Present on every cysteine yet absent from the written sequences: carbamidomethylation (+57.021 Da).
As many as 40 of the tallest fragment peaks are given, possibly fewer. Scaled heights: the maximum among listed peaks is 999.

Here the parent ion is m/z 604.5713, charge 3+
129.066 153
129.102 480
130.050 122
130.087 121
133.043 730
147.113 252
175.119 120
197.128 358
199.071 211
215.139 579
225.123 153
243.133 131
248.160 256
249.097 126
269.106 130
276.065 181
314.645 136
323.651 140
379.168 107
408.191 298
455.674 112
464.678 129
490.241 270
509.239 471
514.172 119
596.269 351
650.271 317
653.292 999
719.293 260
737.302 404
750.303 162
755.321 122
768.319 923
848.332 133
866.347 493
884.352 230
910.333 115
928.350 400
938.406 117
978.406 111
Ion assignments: 129.102 [y1-H2O], 130.087 [y1-NH3], 133.043 [immonium C(cam)], 147.113 [y1], 215.139 [a2], 225.123 [b2-H2O], 243.133 [b2], 248.160 [y2], 276.065 [int. CD], 408.191 [y3], 455.674 [y8-H2O++], 464.678 [y8++], 490.241 [b4-H2O], 509.239 [y4], 514.172 [int. HCSE], 596.269 [y5], 650.271 [b5-H2O], 653.292 [y6], 737.302 [b6-H2O], 750.303 [y7-H2O], 768.319 [y7], 866.347 [b7-H2O], 884.352 [b7], 910.333 [y8-H2O], 928.350 [y8]
ID: ELQHCSECDGSTCTK (99%)
Modifications: only the fixed ones; Chemical formula: C68H110N22O30S3; Calculated mass: 1810.6920 Da; Precursor error: +0.0 ppm; Intensity explained: 79%; Cleavages seen: 9 of 14; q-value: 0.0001; Source protein: High cysteine membrane protein (GL50803_0016454, A8BB88); Position in protein: 398-412; Precursor neutral mass: 1810.692 Da

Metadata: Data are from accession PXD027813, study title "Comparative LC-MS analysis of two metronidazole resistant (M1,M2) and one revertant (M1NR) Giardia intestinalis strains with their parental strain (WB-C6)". The sample comes from Giardia lamblia ATCC 50803. Proteins were digested with trypsin. MS2 spectra: HCD, acquired on Q Exactive Plus.